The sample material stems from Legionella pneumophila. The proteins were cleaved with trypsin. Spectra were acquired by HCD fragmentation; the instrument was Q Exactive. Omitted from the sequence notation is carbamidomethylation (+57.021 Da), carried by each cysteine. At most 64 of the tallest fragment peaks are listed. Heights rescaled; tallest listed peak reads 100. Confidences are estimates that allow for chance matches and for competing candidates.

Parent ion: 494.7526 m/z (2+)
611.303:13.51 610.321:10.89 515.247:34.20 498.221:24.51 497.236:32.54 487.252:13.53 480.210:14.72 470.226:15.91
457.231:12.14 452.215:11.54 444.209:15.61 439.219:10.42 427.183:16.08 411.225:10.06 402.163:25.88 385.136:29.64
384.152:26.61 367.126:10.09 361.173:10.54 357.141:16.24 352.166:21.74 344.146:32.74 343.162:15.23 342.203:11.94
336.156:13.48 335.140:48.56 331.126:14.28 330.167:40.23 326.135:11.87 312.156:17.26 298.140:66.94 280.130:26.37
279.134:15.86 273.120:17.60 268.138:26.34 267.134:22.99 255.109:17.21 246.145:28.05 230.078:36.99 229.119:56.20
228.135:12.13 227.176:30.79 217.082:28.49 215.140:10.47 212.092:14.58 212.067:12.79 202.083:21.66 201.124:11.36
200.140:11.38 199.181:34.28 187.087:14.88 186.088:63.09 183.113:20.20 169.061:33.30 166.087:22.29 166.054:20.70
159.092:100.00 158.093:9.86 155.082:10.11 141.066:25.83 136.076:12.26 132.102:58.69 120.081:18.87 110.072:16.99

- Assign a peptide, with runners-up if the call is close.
  - ANSELLDNL (confidence 99%)

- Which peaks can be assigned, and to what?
  y1: 132.102
a2: 158.093
b2-NH3: 169.061
b2: 186.088
y2-H2O: 228.135
y2-NH3: 229.119
y2: 246.145
b3-H2O: 255.109
b3: 273.120
internal SEL-H2O: 312.156
internal SEL: 330.167
internal NSE: 331.126
internal LLD: 342.203
y3-H2O: 343.162
y3-NH3: 344.146
y3: 361.173
b4-H2O: 384.152
b4-NH3: 385.136
b4: 402.163
internal NSEL: 444.209
y4-NH3: 457.231
a5: 487.252
b5-H2O: 497.236
b5-NH3: 498.221
b5: 515.247
b6-H2O: 610.321
b6-NH3: 611.303

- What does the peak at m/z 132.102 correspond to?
  The peak at m/z 132.102 is the ion y1, which here means the last residue (L), charge 1+.